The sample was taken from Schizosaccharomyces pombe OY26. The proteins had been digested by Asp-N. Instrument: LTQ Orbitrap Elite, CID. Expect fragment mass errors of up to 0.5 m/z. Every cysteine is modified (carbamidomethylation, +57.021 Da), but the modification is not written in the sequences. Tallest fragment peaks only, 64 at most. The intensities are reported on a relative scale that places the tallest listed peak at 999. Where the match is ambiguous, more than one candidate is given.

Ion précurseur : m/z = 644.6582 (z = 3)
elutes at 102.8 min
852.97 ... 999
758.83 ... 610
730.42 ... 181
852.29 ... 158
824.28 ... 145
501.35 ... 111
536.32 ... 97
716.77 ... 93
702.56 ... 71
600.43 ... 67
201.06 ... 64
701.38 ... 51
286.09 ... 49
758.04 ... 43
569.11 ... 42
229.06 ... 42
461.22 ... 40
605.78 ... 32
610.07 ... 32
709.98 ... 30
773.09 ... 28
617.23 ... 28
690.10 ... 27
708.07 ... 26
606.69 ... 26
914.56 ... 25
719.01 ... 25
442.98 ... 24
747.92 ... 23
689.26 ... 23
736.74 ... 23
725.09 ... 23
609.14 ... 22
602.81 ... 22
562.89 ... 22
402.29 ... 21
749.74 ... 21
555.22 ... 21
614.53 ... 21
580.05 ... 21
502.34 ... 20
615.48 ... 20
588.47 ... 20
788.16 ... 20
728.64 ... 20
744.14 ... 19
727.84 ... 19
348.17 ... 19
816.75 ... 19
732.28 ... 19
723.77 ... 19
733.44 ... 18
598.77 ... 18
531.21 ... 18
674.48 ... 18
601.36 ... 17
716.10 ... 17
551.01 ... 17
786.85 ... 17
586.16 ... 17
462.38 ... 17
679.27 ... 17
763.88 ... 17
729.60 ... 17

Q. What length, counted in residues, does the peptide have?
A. The peptide is 18 residues long.

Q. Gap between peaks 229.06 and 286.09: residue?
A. The residue mass of glycine (G) is 57.02, which matches the gap of 57.03.

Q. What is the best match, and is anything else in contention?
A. DIGMGGMAEWRNIVGRVA - high, 99%

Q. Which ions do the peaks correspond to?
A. a_2 (201.06); b_2 (229.06); b_3 (286.09); y_4 (402.29); y_5 (501.35); y_5 M+1 (502.34); b_11 2+ (602.81); y_6 (614.53); y_12 2+ (701.38); b_13 2+ (716.77); y_14 2+ (758.83); y_15 2+ (824.28); y_16 2+ (852.29)

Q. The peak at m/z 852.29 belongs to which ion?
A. m/z 852.29 corresponds to y_16 2+, i.e. the last 16 residues (GMGGMAEWRNIVGRVA), charge 2+.

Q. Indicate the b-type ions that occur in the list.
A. b2, b3, b11 and b13.

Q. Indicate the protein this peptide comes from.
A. Probable thymidylate synthase (SPAC15E1.04, Q9UTI7), residues 193 to 210.

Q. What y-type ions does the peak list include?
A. y4, y5, y6, y12, y14, y15 and y16.